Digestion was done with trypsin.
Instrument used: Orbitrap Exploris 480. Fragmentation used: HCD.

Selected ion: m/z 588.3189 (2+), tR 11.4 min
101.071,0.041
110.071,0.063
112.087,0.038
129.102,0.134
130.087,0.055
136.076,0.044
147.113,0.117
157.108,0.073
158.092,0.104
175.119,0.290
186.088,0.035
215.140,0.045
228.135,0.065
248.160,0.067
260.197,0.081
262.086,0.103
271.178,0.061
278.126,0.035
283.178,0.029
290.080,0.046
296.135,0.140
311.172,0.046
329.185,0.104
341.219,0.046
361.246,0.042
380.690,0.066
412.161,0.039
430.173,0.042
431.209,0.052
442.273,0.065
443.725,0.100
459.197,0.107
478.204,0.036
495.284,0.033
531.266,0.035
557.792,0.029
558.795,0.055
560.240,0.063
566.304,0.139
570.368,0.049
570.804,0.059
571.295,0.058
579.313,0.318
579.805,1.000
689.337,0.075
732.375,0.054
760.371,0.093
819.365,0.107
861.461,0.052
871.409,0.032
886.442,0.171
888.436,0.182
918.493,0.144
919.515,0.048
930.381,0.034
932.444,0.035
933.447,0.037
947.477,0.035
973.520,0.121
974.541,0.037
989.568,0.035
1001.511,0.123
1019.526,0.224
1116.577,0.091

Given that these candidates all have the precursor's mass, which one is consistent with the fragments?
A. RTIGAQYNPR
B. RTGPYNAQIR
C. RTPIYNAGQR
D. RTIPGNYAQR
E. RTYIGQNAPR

(B)

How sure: near certain, 99%
Annotated peaks: 101.071 immonium Q, 112.087 immonium R-NH3, 136.076 immonium Y, 157.108 y1-H2O, 158.092 y1-NH3, 175.119 y1, 186.088 internal-NA, 271.178 y2-NH3, 380.690 b7++, 579.313 precursor-H2O++, 579.805 precursor-NH3++, 689.337 b6, 732.375 a7, 760.371 b7, 861.461 y7, 871.409 b8-NH3, 888.436 b8, 918.493 y8, 973.520 a9, 1001.511 b9, 1019.526 y9